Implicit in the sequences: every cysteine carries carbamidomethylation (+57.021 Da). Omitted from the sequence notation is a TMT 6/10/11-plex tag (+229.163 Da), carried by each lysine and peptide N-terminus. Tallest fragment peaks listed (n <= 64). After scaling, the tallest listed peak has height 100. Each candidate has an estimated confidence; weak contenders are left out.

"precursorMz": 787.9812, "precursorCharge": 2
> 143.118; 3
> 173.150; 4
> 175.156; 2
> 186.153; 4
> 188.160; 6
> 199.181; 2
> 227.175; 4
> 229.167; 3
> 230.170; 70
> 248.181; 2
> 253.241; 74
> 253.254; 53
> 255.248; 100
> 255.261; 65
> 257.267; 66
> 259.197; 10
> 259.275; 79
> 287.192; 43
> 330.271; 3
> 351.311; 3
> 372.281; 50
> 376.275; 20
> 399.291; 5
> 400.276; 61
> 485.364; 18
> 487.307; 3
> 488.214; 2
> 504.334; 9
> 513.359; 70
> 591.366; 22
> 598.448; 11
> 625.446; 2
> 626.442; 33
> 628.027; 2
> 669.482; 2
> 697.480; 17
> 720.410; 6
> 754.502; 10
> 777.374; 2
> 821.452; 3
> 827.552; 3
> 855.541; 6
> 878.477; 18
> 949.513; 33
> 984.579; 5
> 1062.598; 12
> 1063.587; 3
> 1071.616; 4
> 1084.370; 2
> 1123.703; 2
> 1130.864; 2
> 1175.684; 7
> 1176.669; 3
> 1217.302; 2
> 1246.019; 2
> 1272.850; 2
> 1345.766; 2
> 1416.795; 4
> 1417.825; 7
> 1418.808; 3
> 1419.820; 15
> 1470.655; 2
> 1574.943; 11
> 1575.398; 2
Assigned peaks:
376.275,y1 +K
504.334,y2 +Q
591.366,y3 +S
720.410,y4 +E
821.452,y5 +T
878.477,y6 +G
949.513,y7 +A
1062.598,y8 +I
1175.684,y9 +L
287.192,b1 +G
400.276,b2 +I
513.359,b3 +L
626.442,b4 +I
697.480,b5 +A
754.502,b6 +G
855.541,b7 +T
1071.616,b9 +ES
487.307,y2-17
259.197,a1
372.281,a2
485.364,a3
598.448,a4
669.482,a5
827.552,a7
1574.943,precursor
199.181,internal IL-28
227.175,internal IL
230.170,tag ion
Putative peptide: GILIAGTESQK [99%]
Modified residues: only the fixed ones; Bond coverage: 10 of 10; Organism: Mytilus galloprovincialis; Residues the ladder does not order: none

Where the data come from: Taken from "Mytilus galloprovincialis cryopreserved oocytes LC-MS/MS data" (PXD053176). The sample material stems from Mytilus galloprovincialis. The sample: material: oocytes; multiplexed conditions: seawater control, DMSO 1.5 M, ethylene glycol 1.5 M, each cryoprotectant with flash freezing or monitored slow freezing; fraction: 6. Protease for the digest: trypsin. Instrument used: LTQ Orbitrap Elite.